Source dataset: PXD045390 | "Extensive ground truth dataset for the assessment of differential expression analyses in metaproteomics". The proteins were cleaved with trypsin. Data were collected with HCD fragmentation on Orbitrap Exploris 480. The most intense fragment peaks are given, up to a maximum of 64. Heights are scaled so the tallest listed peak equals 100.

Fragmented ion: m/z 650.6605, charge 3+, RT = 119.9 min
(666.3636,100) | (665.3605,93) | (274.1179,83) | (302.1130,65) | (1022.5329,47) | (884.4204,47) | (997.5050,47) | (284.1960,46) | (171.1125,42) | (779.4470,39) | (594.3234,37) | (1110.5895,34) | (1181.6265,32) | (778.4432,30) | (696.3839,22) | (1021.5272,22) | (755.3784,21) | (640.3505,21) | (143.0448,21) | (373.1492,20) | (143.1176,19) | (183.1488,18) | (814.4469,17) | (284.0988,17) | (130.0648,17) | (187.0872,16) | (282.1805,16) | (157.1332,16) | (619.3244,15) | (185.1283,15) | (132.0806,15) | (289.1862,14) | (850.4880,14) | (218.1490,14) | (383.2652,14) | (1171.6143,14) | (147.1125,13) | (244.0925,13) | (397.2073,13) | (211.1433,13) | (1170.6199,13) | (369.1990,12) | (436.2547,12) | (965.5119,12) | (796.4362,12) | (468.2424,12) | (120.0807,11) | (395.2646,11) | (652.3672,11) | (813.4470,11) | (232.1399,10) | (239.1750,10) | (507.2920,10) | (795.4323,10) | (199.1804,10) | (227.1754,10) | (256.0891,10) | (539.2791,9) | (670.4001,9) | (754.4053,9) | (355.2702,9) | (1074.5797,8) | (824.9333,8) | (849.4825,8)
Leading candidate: DWAADPIALIEDGTIHGR (confident)
Modified residues: none
Theoretical neutral mass: 1948.9643 Da
Share of listed intensity explained: 34%
Stretches of unproven order: D1-W2, A4-D5, P6-I7, G13-I15, G17-R18
Fragment assignments: 232.1399 y2 | 274.1179 a2 | 282.1805 internal PIA | 284.0988 b2-18 | 302.1130 b2 | 369.1990 y3 | 373.1492 b3 | 395.2646 internal PIAL | 397.2073 internal ADPI | 640.3505 y6 | 696.3839 y13^2 | 755.3784 y7 | 824.9333 y16^2 | 884.4204 y8 | 997.5050 y9 | 1110.5895 y10 | 1181.6265 y11
Likely interfering peptide: VALVTGGASGIGDAIASAFAAK, 3+, precursor 649.69. Ions: 147.1125 y1 | 171.1125 b2 | 218.1490 y2 | 284.1960 b3 | 289.1862 y3 | 383.2652 b4 | 436.2547 y4 | 507.2920 y5 | 594.3234 y6 | 665.3605 y7 | 778.4432 y8 | 813.4470 b10 | 849.4825 y9 | 1021.5272 y11